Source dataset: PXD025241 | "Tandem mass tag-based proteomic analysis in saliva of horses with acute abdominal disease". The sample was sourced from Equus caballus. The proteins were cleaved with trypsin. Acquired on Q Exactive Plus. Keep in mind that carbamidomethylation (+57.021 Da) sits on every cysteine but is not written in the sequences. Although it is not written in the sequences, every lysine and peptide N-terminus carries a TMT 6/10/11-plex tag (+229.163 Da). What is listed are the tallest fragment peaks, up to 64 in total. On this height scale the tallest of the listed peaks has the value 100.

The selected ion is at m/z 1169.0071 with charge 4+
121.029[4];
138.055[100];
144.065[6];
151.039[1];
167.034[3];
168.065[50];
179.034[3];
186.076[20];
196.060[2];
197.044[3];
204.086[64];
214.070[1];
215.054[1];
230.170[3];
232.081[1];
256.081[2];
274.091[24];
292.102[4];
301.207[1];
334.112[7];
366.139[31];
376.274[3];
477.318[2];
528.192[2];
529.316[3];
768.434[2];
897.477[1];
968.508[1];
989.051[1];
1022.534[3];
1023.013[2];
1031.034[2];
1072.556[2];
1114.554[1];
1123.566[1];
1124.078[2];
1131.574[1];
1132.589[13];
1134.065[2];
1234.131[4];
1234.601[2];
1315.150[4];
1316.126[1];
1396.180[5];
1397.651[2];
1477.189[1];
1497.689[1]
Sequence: ALDN[+2610.9312]SSLYAEYQTK with an M+1 precursor, fairly confident
Modified residues: an N-glycan of composition HexNAc6Hex5NeuAc2 on N4; Formula: C186[13C]8H309N27[15N]2O101; Theoretical neutral mass: 4671.0144 Da; Matched intensity: 88%; Backbone bonds with an ion: 8 of 13; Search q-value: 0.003; Residues the ladder does not order: L2-D3, N4-L7, Y11-Q12
Peak assignments: {"376.274": "y1", "477.318": "y2", "768.434": "y4", "897.477": "y5", "968.508": "y6", "1131.574": "y7", "301.207": "b1", "529.316": "b3", "1114.554": "y7-NH3", "138.055": "HexNAc fragment", "144.065": "HexNAc fragment", "168.065": "HexNAc-2H2O", "186.076": "HexNAc-H2O", "204.086": "HexNAc", "274.091": "NeuAc-H2O", "292.102": "NeuAc", "366.139": "HexHexNAc", "528.192": "Hex2HexNAc", "1031.034": "Y0^2", "1132.589": "Y1^2", "1234.131": "Y2^2", "1315.150": "Y3^2", "1396.180": "Y4^2", "1477.189": "Y5^2", "230.170": "whole tag"}